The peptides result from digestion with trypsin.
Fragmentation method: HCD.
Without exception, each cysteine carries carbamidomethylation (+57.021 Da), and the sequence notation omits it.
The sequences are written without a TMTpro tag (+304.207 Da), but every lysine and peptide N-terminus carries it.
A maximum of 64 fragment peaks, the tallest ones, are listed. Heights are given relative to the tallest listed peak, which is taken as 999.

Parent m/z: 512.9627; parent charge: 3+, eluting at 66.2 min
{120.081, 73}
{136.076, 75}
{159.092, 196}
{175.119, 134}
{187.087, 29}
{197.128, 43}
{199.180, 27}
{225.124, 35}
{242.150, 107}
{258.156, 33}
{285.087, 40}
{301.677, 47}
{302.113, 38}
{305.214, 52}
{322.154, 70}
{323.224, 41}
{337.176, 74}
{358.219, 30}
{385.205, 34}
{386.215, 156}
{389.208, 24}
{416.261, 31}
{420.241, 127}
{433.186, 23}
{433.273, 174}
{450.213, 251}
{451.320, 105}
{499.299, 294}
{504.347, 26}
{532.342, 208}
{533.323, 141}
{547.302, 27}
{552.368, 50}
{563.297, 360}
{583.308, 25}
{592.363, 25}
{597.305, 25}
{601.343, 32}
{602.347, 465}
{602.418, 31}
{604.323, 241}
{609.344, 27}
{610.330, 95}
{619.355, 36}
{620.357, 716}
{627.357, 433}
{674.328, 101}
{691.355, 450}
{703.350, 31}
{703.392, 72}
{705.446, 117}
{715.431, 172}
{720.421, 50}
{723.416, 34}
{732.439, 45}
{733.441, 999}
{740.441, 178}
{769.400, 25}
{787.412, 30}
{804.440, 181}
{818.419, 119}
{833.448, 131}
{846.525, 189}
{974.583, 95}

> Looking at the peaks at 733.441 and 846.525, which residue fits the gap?
The interval measures 113.084 and matches leucine or isoleucine (L/I), residue mass 113.084.

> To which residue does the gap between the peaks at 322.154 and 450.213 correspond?
A gap of 128.059 fits glutamine (Q), residue mass 128.059.

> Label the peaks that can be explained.
175.119 y1 +R, 322.154 y2 +M[Oxidation], 450.213 y3 +Q, 563.297 y4 +I, 691.355 y5 +Q, 804.440 y6 +L, 420.241 b1 +D, 533.323 b2 +L, 620.357 b3 +S, 733.441 b4 +L, 846.525 b5 +L, 974.583 b6 +Q, 258.156 y2-CH4SO, 386.215 y3-CH4SO, 433.186 y3-NH3, 499.299 y4-CH4SO, 627.357 y5-CH4SO, 674.328 y5-NH3, 740.441 y6-CH4SO, 787.412 y6-NH3, 602.347 b3-H2O, 715.431 b4-H2O, 592.363 a3, 705.446 a4, 242.150 int LQ, 305.214 tag ion

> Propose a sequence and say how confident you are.
* DLSLLQIQM[Oxidation]R | 99%

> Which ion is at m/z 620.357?
m/z 620.357 is identified as b3, representing the first 3 residues (DLS), charge 1+.

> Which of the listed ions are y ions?
y1, y2, y3, y4, y5 and y6.

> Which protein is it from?
N-alpha-acetyltransferase 15, NatA auxiliary subunit (Naa15, Q80UM3), residues 119 to 128 (not unique: other genes encoding it, 1).

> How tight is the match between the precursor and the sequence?
-0.2 ppm, based on a calculated m/z of 512.9628.